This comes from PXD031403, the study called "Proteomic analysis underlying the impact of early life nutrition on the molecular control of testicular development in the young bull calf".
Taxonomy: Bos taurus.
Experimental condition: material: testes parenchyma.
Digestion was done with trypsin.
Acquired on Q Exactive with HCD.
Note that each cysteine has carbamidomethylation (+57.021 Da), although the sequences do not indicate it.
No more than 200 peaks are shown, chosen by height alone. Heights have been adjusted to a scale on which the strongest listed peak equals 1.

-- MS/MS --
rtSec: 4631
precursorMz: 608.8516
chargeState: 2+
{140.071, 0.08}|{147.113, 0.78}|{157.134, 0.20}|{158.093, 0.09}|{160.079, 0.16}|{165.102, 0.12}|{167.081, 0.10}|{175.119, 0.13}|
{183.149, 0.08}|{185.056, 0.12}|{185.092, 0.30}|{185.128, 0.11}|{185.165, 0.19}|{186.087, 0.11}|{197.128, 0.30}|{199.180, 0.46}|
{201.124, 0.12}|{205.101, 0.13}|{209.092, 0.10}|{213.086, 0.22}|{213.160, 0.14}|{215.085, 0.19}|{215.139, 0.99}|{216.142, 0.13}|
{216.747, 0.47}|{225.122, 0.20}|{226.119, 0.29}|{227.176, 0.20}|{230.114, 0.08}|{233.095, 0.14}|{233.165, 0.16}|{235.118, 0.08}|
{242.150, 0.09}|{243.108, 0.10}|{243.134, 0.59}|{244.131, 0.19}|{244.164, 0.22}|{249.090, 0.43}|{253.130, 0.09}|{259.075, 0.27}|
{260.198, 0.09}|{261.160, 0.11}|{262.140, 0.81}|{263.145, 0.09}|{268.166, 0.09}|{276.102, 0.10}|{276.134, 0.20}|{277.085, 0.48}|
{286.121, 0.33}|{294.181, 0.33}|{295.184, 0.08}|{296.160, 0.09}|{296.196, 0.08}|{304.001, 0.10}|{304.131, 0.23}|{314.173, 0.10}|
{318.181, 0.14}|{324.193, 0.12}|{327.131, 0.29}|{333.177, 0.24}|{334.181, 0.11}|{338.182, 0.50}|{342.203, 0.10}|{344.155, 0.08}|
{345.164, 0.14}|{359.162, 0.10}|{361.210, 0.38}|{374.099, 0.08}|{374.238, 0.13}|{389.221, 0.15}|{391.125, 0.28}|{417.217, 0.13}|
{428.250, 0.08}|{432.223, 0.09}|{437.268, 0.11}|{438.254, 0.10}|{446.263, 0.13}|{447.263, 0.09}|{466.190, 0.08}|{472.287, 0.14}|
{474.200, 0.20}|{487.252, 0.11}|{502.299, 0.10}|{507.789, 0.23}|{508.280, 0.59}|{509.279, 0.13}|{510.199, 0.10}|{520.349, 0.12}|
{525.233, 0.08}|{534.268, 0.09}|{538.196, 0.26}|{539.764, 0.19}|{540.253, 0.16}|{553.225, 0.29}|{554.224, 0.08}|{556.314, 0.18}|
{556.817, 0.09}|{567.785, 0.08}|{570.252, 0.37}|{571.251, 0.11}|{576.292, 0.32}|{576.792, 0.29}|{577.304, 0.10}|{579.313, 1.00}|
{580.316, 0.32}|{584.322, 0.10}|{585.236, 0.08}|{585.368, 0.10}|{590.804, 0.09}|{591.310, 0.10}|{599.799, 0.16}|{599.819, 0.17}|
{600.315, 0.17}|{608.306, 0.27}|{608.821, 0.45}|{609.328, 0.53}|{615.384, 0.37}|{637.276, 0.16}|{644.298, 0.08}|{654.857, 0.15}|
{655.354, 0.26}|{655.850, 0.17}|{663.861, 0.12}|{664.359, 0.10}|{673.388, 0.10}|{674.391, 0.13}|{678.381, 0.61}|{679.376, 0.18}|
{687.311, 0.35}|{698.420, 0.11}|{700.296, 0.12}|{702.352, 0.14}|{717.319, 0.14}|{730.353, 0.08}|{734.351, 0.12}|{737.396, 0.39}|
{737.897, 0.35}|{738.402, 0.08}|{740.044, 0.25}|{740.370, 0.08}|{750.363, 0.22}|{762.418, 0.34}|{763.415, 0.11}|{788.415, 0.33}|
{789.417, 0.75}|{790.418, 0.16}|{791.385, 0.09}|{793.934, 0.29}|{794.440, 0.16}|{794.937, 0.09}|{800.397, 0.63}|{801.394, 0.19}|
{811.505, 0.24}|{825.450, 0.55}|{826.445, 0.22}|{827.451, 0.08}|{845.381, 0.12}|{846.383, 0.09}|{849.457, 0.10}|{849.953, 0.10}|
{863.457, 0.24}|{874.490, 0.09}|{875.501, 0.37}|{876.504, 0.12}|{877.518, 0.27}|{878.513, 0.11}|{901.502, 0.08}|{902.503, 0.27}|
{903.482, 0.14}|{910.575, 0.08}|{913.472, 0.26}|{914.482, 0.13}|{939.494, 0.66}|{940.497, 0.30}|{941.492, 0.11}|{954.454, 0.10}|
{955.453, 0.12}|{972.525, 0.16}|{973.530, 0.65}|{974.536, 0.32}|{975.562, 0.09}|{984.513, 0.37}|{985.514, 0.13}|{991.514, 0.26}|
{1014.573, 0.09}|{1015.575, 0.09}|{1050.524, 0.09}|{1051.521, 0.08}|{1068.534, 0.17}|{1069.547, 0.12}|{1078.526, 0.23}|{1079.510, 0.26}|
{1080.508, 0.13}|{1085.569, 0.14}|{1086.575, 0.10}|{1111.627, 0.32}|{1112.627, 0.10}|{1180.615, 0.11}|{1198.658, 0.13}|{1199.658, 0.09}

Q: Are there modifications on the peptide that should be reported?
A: Yes, it is modified: oxidation on M5.

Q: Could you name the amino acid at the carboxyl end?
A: Lysine, K.

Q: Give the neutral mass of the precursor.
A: By the relation M = (m/z − 1.00728) × 2, M is 1215.689 Da.

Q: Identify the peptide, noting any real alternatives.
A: ELVLM(+15.99)IQNLK (secure)

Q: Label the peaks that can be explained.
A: 147.113 = y1; 215.139 = a2; 216.142 = a2 M+1; 225.122 = b2-H2O; 243.134 = b2; 260.198 = y2; 324.193 = b3-H2O; 342.203 = b3; 374.238 = y3; 438.254 = y7++; 502.299 = y4; 615.384 = y5; 698.420 = y6-CH4SO; 762.418 = y6; 763.415 = y6 M+1; 811.505 = y7-CH4SO; 825.450 = b7-H2O; 875.501 = y7; 876.504 = y7 M+1; 910.575 = y8-CH4SO; 939.494 = b8-H2O; 940.497 = b8-H2O M+1
Probable second peptide in the scan: MTAIIFSDYR (2+, m/z 608.81): 175.119 = y1; 233.095 = b2; 304.131 = b3; 338.182 = y2; 417.217 = b4; 687.311 = y5; 800.397 = y6; 913.472 = y7; 984.513 = y8